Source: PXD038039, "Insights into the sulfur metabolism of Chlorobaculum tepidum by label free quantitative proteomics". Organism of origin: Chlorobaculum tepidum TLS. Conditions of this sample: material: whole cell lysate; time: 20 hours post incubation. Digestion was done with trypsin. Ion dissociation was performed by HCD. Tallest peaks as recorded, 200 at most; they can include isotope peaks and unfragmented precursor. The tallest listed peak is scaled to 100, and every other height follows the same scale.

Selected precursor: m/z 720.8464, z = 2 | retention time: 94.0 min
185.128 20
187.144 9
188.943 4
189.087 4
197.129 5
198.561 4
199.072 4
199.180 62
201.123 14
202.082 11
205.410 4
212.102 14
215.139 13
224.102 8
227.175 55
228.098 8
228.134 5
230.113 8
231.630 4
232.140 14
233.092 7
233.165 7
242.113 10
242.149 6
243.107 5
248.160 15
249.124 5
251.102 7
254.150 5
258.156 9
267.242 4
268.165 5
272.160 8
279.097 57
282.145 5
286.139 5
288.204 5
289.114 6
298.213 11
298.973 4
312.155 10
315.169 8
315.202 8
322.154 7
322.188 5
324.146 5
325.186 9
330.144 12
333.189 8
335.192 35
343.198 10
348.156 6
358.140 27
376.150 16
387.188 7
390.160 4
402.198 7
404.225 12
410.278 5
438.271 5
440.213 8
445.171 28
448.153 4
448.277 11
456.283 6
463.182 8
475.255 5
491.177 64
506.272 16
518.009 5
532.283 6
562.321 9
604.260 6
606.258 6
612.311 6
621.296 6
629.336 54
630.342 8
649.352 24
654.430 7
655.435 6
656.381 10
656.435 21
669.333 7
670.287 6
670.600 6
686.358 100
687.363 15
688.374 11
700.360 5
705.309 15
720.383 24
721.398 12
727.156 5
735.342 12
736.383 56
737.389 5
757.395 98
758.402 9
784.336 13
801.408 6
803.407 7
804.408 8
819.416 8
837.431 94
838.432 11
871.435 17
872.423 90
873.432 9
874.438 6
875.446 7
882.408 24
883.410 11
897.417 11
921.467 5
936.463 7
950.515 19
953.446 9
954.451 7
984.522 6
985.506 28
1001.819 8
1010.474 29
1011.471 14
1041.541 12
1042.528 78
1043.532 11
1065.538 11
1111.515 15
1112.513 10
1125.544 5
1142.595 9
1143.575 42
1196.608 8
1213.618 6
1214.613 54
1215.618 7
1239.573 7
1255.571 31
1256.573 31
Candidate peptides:
* [-17.0265]-QTYDLTSSNLSTK, 0.99
Modified residues: cyclisation to pyroglutamate on the N-terminus | Formula: C61H97N15O25 | Precursor mass error: +0.2 ppm | Matched intensity: 21% | Backbone bonds with an ion: 9 of 12 | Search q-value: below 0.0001 | Taxon: Chlorobaculum tepidum | Residues the ladder does not order: Q1-Y3, T12-K13
Peak annotations: 248.160 (y2); 289.114 (internal-SSN); 315.169 (internal-SNL); 335.192 (y3); 348.156 (a3); 358.140 (b3-H2O); 376.150 (b3); 390.160 (internal-TSSN); 402.198 (internal-SSNL); 448.277 (y4); 463.182 (a4); 491.177 (b4); 562.321 (y5); 604.260 (b5); 649.352 (y6); 705.309 (b6); 736.383 (y7); 737.389 (y7 isotope); 819.416 (y8-H2O); 837.431 (y8); 838.432 (y8 isotope); 950.515 (y9); 1065.538 (y10)